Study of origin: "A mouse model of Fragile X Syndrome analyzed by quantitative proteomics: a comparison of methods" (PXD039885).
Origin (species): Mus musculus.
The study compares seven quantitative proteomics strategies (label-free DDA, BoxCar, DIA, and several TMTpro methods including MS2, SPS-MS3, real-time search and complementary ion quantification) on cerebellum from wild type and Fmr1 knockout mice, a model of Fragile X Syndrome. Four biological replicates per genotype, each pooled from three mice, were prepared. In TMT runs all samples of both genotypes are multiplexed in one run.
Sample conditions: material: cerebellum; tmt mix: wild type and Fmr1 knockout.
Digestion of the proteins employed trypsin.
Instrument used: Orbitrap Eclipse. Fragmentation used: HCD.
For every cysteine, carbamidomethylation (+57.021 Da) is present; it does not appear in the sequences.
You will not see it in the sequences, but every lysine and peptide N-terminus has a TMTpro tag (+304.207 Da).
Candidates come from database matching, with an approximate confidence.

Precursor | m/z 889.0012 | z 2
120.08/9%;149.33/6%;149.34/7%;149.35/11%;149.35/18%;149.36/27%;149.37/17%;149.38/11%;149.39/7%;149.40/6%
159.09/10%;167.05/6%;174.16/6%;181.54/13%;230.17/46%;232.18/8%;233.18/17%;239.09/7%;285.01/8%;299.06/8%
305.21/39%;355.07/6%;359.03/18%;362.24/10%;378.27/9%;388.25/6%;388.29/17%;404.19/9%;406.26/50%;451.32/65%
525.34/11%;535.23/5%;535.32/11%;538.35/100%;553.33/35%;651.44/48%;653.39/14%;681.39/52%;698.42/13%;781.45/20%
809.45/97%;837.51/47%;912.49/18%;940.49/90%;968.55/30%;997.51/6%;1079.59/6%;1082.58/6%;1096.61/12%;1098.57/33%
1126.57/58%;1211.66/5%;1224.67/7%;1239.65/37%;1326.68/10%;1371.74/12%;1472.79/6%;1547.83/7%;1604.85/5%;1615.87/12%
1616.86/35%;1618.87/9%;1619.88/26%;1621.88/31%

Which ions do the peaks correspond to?
451.32  y1 +K
538.35  y2 +S
651.44  y3 +I
837.51  y4 +W
968.55  y5 +M
1096.61  y6 +Q
1224.67  y7 +Q
1371.74  y8 +F
406.26  b1 +T
553.33  b2 +F
681.39  b3 +Q
809.45  b4 +Q
940.49  b5 +M
1126.57  b6 +W
1239.65  b7 +I
1326.68  b8 +S
1079.59  y6-NH3
535.32  b2-H2O
378.27  a1
525.34  a2
653.39  a3
781.45  a4
912.49  a5
1098.57  a6
1211.66  a7
404.19  int. FQQ
535.23  int. FQQM
120.08  immonium F
159.09  immonium W
305.21  intact tag

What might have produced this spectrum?
TFQQMWISK
Reliability: very strong, 99%